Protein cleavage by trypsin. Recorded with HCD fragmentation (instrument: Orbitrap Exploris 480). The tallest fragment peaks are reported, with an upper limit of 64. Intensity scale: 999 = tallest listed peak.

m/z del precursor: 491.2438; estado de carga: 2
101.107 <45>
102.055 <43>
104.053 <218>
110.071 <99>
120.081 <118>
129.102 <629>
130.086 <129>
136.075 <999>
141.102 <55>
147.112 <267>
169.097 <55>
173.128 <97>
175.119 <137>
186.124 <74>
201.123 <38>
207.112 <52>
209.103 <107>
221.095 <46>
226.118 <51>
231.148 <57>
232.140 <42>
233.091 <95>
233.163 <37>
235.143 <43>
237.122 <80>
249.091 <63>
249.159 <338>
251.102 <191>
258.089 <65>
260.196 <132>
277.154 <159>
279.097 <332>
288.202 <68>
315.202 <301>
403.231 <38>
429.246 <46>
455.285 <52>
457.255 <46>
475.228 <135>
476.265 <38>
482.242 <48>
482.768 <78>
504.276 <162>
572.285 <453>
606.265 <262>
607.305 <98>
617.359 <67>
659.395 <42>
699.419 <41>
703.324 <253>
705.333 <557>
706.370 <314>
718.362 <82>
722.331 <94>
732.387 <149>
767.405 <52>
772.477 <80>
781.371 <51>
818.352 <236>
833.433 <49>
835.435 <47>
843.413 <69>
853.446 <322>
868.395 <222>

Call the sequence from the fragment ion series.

Precursor record: m/z 491.2438 | charge 2+ | neutral mass 980.473 Da.

From a start of water plus a proton (19.018), the y ions read from the C-terminal end:
y1 175.119: +156.101 = R
y2 232.140: +57.021 = G
y4 475.228: +243.088 = tentatively D + Q, or E + N, or G + W, order unknown
y5 606.265: +131.037 = M
y6 705.333: +99.068 = V
y7 868.395: +163.062 = Y
Subtract the last y ion from the whole peptide (MH+): 113.09 = L/I

These steps get as far as LYVM{243.088}GR, leaving the gaps open. Mass does not tell L from I, so L stands for either.

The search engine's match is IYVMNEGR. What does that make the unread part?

243.088: NE, 243.086 by calculation
Its calculated mass is 980.475 Da, and the precursor gives 980.473.

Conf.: confident
Explained peaks: [(102.055, "immonium E"), (104.053, "immonium M"), (136.075, "immonium Y"), (175.119, "y1"), (232.140, "y2"), (249.159, "a2"), (277.154, "b2"), (475.228, "y4"), (482.242, "precursor-H2O++"), (606.265, "y5"), (705.333, "y6"), (868.395, "y7")]
Looks chimeric with: YDMPC[+57.0215]PAK (2+), giving y1 147.112, b2 279.097, y3 315.202, y5 572.285, y6 703.324, y7 818.352